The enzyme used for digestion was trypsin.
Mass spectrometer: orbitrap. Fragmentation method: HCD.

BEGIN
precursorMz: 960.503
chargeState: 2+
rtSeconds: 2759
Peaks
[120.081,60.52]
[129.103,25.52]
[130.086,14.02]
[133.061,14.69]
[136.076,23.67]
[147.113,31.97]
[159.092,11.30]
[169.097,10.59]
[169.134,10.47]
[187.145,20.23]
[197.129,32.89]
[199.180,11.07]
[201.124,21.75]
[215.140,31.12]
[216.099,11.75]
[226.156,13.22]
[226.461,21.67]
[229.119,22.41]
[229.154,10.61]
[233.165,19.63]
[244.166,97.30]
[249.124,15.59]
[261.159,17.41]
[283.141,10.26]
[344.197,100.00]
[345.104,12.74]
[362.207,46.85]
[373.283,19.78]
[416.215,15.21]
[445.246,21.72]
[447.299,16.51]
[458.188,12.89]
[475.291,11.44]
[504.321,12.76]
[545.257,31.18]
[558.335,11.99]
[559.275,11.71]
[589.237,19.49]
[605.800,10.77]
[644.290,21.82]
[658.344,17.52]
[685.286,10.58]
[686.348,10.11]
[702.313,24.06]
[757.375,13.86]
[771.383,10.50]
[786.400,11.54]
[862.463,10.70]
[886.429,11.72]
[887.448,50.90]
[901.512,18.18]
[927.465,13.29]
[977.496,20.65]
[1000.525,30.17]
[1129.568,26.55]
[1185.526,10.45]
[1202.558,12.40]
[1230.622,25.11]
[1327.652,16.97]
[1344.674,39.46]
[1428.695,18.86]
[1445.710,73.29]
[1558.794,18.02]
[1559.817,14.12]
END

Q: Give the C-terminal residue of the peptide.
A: K (lysine).

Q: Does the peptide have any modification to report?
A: None to report.

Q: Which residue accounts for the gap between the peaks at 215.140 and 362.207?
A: The gap is 147.067, which matches phenylalanine (F), residue mass 147.068.

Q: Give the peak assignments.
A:
y1 +K	147.113
y2 +P	244.166
y4 +GD	416.215
y5 +E	545.257
y6 +I	658.344
y7 +Q	786.400
y8 +T	887.448
y9 +I	1000.525
y10 +E	1129.568
y11 +T	1230.622
y12 +N	1344.674
y13 +T	1445.710
y14 +L	1558.794
b2 +IT	215.140
b3 +F	362.207
b4 +L	475.291
y1-H2O	129.103
y1-NH3	130.086
y2-H2O	226.156
y13-NH3	1428.695
y14-NH3²⁺	771.383
b2-H2O	197.129
b3-H2O	344.197
a2	187.145
a4	447.299
internal TN	216.099
internal FL-CO	233.165
internal TF	249.124
internal FL	261.159
imm(F)	120.081

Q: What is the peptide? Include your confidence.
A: ITFLTNTEITQIEGDPK
Confidence: 99%

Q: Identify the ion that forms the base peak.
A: Ion: b3-H2O. m/z: 344.197. Corresponds to the first 3 residues (ITF), charge 1+ after loss of water.

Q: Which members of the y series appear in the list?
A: y1, y2, y4, y5, y6, y7, y8, y9, y10, y11, y12, y13 and y14.